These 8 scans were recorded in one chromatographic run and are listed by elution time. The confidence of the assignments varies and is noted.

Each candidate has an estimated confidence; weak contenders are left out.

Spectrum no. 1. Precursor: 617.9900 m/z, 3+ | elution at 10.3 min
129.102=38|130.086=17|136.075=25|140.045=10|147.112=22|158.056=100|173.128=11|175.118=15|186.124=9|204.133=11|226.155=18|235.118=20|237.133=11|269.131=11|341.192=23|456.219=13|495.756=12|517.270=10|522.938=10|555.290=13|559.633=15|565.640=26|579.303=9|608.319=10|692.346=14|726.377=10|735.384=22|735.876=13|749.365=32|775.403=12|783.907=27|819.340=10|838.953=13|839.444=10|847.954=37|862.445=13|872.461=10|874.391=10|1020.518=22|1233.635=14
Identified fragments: 147.112 y1, 204.133 y2, 341.192 y3, 456.219 y4, 555.290 y5, 692.346 y6, 749.365 y7, 862.445 y8, 1020.518 y10, 1233.635 y12, 735.384 y14(2+), 783.907 y15(2+), 522.938 y15(3+), 847.954 y16(2+), 565.640 y16(3+), 495.756 b9(2+), 129.102 y1-18, 130.086 y1-17, 186.124 y2-18, 726.377 y14-18(2+), 838.953 y16-18(2+), 839.444 y16-17(2+), 226.155 int(KP), 235.118 int(PH), 237.133 int(HV)
Peptide call: [Acetyl]-DKPHVNVGTIGHVDHGK, 0.90
Modifications: acetylation on the N-terminus; Observed mass: 1850.948 Da

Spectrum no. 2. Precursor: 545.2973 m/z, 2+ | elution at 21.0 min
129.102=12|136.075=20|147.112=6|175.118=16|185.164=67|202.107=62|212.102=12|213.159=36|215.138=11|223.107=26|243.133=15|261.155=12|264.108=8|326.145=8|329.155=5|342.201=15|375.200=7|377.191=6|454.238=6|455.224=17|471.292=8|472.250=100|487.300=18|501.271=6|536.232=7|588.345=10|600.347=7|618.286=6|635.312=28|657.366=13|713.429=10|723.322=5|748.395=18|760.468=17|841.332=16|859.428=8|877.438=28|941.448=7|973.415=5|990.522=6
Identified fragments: 147.112 y1, 261.155 y2, 375.200 y3, 472.250 y4, 635.312 y5, 748.395 y6, 877.438 y7, 990.522 y8, 213.159 b2, 342.201 b3, 129.102 y1-18, 454.238 y4-18, 455.224 y4-17, 618.286 y5-17, 185.164 a2, 212.102 int(PN), 215.138 int(LQ[Deamidated]-28), 243.133 int(LQ[Deamidated]), 326.145 int(PNN), 136.075 immonium Y
Peptide call: VLQ[Deamidated]LYPNNK, 0.99
Modifications: deamidation on Q3; Observed mass: 1088.580 Da

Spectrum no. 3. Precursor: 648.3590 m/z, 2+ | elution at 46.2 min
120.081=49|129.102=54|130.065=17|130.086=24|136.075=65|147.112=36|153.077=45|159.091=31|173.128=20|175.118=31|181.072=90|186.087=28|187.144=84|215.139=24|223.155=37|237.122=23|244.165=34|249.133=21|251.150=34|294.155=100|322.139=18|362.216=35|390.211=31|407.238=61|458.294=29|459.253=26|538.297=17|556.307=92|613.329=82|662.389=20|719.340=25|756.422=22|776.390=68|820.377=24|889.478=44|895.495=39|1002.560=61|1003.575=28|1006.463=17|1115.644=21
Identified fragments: 147.112 y1, 459.253 y5, 556.307 y6, 613.329 y7, 776.390 y8, 889.478 y9, 1002.560 y10, 1115.644 y11, 181.072 b1, 294.155 b2, 407.238 b3, 129.102 y1-18, 130.086 y1-17, 538.297 y6-18, 153.077 a1, 136.075 immonium Y
Peptide call: [Carbamyl]-HILLYGPPGTGK, 0.75; else [Carbamyl]-HLLLYGPPGTGK, 0.25
These differ only by I and L, which have the same mass.
Observed mass: 1294.703 Da

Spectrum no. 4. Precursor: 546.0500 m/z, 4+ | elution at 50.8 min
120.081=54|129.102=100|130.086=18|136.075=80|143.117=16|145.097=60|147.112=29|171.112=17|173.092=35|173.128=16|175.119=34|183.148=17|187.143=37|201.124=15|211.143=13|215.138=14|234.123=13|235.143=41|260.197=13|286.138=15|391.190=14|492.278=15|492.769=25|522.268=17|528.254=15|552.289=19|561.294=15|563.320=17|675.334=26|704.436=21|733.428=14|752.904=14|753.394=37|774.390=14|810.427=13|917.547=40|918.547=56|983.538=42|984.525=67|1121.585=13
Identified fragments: 175.119 y1, 391.190 y3, 528.254 y4, 675.334 y5, 774.390 y6, 984.525 y8, 492.769 y8(2+), 1121.585 y9, 561.294 y9(2+), 753.394 y13(2+), 563.320 b5, 733.428 b7, 552.289 y9-18(2+), 286.138 int(GVE), 120.081 immonium F, 136.075 immonium Y
Peptide call: KYVATLGVEVHPLVFHTN[Deamidated]R, 0.99
Modifications: deamidation on N18; Observed mass: 2180.171 Da

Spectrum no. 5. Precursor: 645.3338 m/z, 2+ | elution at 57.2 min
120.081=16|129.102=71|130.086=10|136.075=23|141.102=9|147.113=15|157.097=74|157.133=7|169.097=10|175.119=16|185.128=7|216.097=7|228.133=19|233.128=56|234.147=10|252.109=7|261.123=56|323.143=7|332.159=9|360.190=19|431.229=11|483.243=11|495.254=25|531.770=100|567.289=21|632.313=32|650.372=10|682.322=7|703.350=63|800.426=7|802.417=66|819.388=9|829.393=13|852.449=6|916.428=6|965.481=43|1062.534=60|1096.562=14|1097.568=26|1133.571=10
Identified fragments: 147.113 y1, 234.147 y2, 495.254 y4, 632.313 y5, 703.350 y6, 802.417 y7, 965.481 y8, 483.243 y8(2+), 1062.534 y9, 531.770 y9(2+), 1133.571 y10, 567.289 y10(2+), 157.097 b1, 228.133 b2, 130.086 y1-17, 129.102 a1, 141.102 int(AP-28), 169.097 int(AP), 233.128 int(PY-28), 252.109 int(HN), 261.123 int(PY), 323.143 int(AHN), 332.159 int(APY), 360.190 int(PYV), 431.229 int(APYV), 120.081 immonium F, 136.075 immonium Y
Peptide call: [Carbamyl]-IAPYVAHNFSK, 0.99
Modifications: carbamylation on the N-terminus; Observed mass: 1288.653 Da

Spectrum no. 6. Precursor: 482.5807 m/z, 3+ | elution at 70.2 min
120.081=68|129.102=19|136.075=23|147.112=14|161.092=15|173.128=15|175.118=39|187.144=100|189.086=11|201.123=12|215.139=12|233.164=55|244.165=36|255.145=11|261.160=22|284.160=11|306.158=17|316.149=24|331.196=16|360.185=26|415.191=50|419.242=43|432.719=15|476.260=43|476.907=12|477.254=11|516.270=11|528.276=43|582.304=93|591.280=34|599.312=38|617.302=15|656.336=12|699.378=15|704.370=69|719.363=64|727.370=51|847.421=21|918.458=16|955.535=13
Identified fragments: 175.118 y1, 306.158 y2, 419.242 y3, 582.304 y4, 719.363 y5, 360.185 y5(2+), 847.421 y6, 918.458 y7, 516.270 y8(2+), 617.302 y10(2+), 173.128 int(IS-28), 201.123 int(IS), 316.149 int(ISD), 136.075 immonium Y
Peptide call: [Acetyl]-GISDLAQHYLMR, 0.90
Modifications: acetylation on the N-terminus; Observed mass: 1444.720 Da

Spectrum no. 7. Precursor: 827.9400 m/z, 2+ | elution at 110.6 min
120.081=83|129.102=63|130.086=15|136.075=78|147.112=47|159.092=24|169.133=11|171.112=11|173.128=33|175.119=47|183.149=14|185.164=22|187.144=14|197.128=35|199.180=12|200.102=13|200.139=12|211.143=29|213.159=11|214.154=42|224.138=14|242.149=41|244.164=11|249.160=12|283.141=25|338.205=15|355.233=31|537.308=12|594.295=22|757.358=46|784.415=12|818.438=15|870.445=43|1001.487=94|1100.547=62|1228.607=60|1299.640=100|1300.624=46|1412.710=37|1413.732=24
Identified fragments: 175.119 y1, 594.295 y5, 757.358 y6, 870.445 y7, 1001.487 y8, 1100.547 y9, 1228.607 y10, 1299.640 y11, 1412.710 y12, 242.149 b2, 355.233 b3, 224.138 b2-18, 338.205 b3-17, 537.308 b5-17, 214.154 a2, 818.438 parent-18(2+), 200.102 int(AQ), 120.081 immonium F, 136.075 immonium Y
Peptide call: QLIAQVMLYSQGFR selected as M+1, 0.90
Modifications: none; Observed mass: 1653.865 Da (M+1 peak)

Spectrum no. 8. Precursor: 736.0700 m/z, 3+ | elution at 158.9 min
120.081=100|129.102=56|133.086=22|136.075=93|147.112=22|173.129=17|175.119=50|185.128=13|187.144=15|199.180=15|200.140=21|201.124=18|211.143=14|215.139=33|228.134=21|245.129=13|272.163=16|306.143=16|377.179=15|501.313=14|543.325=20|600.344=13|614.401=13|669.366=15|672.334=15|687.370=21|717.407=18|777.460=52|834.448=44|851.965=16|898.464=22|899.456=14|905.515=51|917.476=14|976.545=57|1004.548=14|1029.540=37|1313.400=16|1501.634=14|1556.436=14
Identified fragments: 175.119 y1, 501.313 y4, 614.401 y5, 777.460 y6, 905.515 y7, 976.545 y8, 228.134 b2, 600.344 b6, 687.370 b7, 1029.540 b11, 669.366 b7-18, 898.464 b10-18, 899.456 b10-17, 200.140 a2, 173.129 int(VT-28), 185.128 int(LA), 187.144 int(TI-28), 201.124 int(VT), 215.139 int(TI), 136.075 immonium Y
Peptide call: QVTITGSAASISLAQYLINVR selected as M+1, 0.90
Modifications: none; Observed mass: 2205.188 Da (M+1 peak)

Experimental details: This one is from Homo sapiens. Experimental condition: run type: fraction series; strain: HEK293; material: cells; dose: 1 mg peptide; fraction: 06. Digestion protease: trypsin. Which fragmentation method? HCD.